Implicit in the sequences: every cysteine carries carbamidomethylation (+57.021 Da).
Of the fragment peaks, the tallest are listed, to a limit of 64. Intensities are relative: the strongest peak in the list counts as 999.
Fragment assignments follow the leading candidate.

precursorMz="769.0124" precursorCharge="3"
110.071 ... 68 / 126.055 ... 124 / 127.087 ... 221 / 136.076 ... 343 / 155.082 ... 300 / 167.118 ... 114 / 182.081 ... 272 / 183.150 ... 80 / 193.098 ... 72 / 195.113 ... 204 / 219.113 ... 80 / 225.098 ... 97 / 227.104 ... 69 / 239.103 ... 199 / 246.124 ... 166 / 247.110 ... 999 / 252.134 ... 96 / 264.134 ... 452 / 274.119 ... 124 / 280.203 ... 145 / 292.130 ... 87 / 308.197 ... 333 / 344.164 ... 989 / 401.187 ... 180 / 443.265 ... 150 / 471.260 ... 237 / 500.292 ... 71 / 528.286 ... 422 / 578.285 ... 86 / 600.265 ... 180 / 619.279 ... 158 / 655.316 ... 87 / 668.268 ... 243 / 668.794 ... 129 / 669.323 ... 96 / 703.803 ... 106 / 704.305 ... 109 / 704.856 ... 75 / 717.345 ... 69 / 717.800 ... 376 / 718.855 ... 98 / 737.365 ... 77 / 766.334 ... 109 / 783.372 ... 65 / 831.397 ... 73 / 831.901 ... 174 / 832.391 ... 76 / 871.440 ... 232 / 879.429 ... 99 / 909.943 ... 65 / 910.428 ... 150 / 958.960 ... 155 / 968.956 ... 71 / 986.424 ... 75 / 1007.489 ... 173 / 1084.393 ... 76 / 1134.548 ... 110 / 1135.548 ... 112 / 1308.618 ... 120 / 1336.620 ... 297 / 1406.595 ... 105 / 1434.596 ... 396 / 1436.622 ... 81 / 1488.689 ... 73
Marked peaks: 247.110 y2, 344.164 y3, 401.187 y4, 871.440 y8, 225.098 b2, 600.265 b5, 1084.393 b9, 668.268 b12 2+, 1434.596 b13, 717.800 b13 2+, 766.334 b14 2+, 986.424 b9-H3PO4, 619.279 b12-H3PO4 2+, 1336.620 b13-H3PO4, 717.345 b14-H3PO4 2+, 1406.595 a13, 127.087 GP-CO internal, 155.082 GP internal, 167.118 PP-CO internal, 195.113 PP internal, 252.134 GPP internal, 308.197 PPL internal, 471.260 PPLY internal, 528.286 PPLYG internal, 110.071 imm(H), 136.076 imm(Y)
Leading candidate: SHHTHPS[Phospho]YGPPGVPPLYGPPM - highly likely
Precursor mass error: -1.5 ppm
Intensity explained: 60%
Neutral mass: 2304.015 Da
Order taken from the database: S1-H2, H3-H5, P6-G9, P10-G12, P15-Y17, P20-M21

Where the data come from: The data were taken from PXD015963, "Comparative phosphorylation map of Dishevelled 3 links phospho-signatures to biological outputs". The origin of the sample is Homo sapiens. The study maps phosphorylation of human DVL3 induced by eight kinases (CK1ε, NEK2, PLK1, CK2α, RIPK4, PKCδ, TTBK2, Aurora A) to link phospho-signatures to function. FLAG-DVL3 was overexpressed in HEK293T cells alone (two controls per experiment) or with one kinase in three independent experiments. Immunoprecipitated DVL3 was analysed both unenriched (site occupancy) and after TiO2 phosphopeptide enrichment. The sample: strain: HEK293T; material: cells, anti-FLAG immunoprecipitate (DVL3 gel band); genotype: FLAG-DVL3 overexpression; treatment: NEK2 co-expression; extract: unenriched digest. Enzyme: trypsin. Measured on LTQ Orbitrap Elite (HCD).